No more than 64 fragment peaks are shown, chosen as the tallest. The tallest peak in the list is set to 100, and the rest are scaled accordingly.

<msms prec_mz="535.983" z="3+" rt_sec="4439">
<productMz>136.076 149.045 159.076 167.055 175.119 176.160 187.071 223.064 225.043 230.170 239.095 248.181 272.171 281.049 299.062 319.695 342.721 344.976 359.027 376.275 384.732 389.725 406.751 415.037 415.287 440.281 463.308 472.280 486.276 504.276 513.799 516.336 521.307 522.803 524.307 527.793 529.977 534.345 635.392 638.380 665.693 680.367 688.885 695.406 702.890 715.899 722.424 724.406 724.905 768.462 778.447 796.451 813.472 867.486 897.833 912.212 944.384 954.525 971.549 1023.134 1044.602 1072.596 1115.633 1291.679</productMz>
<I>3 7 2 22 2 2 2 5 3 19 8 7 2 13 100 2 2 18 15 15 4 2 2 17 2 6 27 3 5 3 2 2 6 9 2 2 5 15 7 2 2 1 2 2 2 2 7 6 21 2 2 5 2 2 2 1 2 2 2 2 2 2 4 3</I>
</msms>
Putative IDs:
#1 [TMT6plex]-ARPTGTASTASK[TMT6plex] [0.99]
Mods: a TMT 6/10/11-plex tag on the N-terminus and a TMT 6/10/11-plex tag on K12 | Elemental formula: C62[13C]8H122N18[15N]2O22 | Calculated mass: 1604.9252 Da | Matched intensity: 30% | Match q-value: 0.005 | From protein: Mucin-5B (MUC5B, Q9HC84) | Position in protein: 1727-1738 | Taxon: Homo sapiens | Observed mass: 1604.927 Da | Order taken from the database: A1-T6
Matched peaks:
m/z 376.275: y1
m/z 463.308: y2
m/z 534.345: y3
m/z 635.392: y4
m/z 722.424: y5
m/z 813.472: b6
m/z 971.549: b8
m/z 486.276: b8 2+
m/z 1072.596: b9
m/z 516.336: y3-H2O
m/z 440.281: b2-NH3
m/z 638.380: b4-NH3
m/z 319.695: b4-NH3 2+
m/z 695.406: b5-NH3
m/z 796.451: b6-NH3
m/z 867.486: b7-NH3
m/z 954.525: b8-NH3
m/z 527.793: b9-H2O 2+
m/z 1044.602: a9
m/z 529.977: precursor-H2O 3+
m/z 230.170: cleaved tag

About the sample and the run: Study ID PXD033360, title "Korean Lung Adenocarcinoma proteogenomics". Source organism: Homo sapiens. Sample details: material: lung tissue; clinical group: never-smoker lung adenocarcinoma without EGFR or ALK alteration; extract: tryptic peptides, high-pH reversed-phase fraction, global proteome; fraction: 22. For digestion, trypsin was used. Instrument used: Q Exactive. Fragmentation used: HCD.